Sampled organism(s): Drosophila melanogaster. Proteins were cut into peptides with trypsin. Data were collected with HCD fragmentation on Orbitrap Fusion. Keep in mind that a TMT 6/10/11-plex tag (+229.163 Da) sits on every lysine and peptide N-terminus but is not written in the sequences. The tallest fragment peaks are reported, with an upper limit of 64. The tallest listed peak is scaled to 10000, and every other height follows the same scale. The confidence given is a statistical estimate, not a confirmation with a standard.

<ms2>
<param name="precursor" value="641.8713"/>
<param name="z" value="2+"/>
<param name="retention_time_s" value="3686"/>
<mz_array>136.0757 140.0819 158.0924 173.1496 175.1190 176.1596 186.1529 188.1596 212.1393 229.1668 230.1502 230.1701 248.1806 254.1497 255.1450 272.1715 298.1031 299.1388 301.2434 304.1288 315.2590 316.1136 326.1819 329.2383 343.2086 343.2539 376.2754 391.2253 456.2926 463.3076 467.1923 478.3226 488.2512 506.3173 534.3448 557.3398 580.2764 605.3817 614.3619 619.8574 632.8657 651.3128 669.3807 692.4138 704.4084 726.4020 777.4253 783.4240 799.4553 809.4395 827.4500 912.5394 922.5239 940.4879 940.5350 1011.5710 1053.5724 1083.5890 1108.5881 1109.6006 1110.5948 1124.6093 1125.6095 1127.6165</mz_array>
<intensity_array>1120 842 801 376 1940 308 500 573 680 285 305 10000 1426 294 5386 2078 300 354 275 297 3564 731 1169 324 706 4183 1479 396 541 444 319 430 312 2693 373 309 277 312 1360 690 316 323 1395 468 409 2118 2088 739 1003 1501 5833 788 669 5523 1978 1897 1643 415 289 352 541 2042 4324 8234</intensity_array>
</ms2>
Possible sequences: {"IYYGTLAPR": "firm"}
PTMs: only the fixed ones
Calculated monoisotopic mass: 1281.7284 Da
Error: -0.3 ppm
Share of listed intensity explained: 66%
Backbone bonds with an ion: 8 of 8
Organism: Drosophila melanogaster
Peak labels:
175.1190: y_1
272.1715: y_2
343.2086: y_3
456.2926: y_4
557.3398: y_5
614.3619: y_6
777.4253: y_7
940.4879: y_8
343.2539: b_1
506.3173: b_2
669.3807: b_3
726.4020: b_4
827.4500: b_5
940.5350: b_6
1011.5710: b_7
158.0924: y_1-NH3
255.1450: y_2-NH3
326.1819: y_3-NH3
809.4395: b_5-H2O
922.5239: b_6-H2O
315.2590: a_1
478.3226: a_2
799.4553: a_5
912.5394: a_6
632.8657: parent-H2O++
136.0757: immonium Y
230.1701: intact tag